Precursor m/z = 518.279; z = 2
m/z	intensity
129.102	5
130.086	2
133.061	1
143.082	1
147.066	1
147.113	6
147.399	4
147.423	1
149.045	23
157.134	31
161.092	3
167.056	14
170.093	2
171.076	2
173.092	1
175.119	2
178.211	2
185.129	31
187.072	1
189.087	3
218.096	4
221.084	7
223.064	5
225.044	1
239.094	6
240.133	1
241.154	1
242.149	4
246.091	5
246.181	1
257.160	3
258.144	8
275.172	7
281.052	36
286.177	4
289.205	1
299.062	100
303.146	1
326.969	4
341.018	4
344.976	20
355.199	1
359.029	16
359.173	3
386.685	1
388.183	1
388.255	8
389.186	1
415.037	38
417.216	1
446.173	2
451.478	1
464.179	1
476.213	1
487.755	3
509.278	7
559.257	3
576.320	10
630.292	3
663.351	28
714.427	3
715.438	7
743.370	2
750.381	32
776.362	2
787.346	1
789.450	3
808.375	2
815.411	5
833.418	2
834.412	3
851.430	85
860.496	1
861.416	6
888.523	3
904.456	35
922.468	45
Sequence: IATSSGMLQK - 0.99
Share of listed intensity explained: 51%
Cleavages seen: 8 of 9
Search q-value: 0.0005
Fragment assignments: 129.10 y1-H2O, 130.09 y1-NH3, 147.11 y1, 157.13 a2, 161.09 internal TS-CO, 171.08 internal TS-H2O, 173.09 internal AT, 185.13 b2, 189.09 internal TS, 242.15 internal LQ, 257.16 y2-H2O, 258.14 y2-NH3, 275.17 y2, 286.18 b3, 355.20 b4-H2O, 388.26 y3, 389.19 internal SGML, 417.22 y8-H2O^2, 509.28 prec-H2O^2, 576.32 y5, 630.29 b7-H2O, 663.35 y6, 743.37 b8-H2O, 750.38 y7, 833.42 y8-H2O, 851.43 y8, 904.46 y9-H2O, 922.47 y9

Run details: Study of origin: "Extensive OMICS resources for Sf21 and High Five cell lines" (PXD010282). Species listed for the study: Spodoptera frugiperda and Trichoplusia ni. Proteolysis: trypsin. Charge deconvolution was applied to those fragments whose charge was readable.